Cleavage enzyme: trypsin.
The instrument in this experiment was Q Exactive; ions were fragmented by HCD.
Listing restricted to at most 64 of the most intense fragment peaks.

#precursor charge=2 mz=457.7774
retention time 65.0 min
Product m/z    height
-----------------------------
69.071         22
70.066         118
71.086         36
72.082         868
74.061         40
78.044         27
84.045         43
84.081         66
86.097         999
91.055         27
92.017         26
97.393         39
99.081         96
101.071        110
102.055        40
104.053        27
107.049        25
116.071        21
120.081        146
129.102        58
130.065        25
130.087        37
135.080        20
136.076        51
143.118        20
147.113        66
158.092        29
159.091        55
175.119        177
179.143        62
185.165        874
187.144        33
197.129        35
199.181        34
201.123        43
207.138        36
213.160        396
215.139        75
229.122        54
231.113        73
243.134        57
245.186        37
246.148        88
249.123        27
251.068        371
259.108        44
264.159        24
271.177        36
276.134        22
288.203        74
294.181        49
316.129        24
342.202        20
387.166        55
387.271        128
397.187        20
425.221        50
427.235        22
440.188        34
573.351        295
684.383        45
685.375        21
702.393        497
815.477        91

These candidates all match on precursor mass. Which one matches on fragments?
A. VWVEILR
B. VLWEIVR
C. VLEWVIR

Choice C, VLEWVIR. b and y ions matched in the spectrum: 3 for A, 5 for B and 8 for C.

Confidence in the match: 99%
Interpreted peaks:
* 72.082 = imm. V
* 84.045 = imm. E-H2O
* 86.097 = imm. L/I
* 102.055 = imm. E
* 158.092 = y1-NH3+
* 159.091 = imm. W
* 175.119 = y1+
* 185.165 = a2+
* 213.160 = b2+
* 215.139 = internal-LE-CO
* 243.134 = internal-LE
* 271.177 = y2-NH3+
* 288.203 = y2+
* 316.129 = internal-EW
* 342.202 = b3+
* 387.271 = y3+
* 573.351 = y4+
* 684.383 = y5-H2O+
* 702.393 = y5+
* 815.477 = y6+